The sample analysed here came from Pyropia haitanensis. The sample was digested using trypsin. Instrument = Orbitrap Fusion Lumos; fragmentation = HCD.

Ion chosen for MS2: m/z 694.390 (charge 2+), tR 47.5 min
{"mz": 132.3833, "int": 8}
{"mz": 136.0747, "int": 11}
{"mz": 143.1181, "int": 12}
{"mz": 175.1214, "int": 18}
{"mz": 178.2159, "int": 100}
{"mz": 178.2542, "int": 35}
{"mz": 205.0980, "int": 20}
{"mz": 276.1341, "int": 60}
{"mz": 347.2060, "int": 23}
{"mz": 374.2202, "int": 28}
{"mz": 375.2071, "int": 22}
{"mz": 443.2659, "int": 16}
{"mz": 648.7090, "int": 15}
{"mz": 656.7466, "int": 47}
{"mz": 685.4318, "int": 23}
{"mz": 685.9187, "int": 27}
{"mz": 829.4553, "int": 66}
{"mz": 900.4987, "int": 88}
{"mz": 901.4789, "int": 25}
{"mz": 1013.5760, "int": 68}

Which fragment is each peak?
175.1214 y1 +R, 374.2202 y4 +AAG, 829.4553 y9, 900.4987 y10 +A, 1013.5760 y11 +I, 205.0980 b2 +FG, 276.1341 b3 +A, 375.2071 b4 +V

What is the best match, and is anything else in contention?
FGAVIAGGLIDAAGR
Estimated confidence: 99%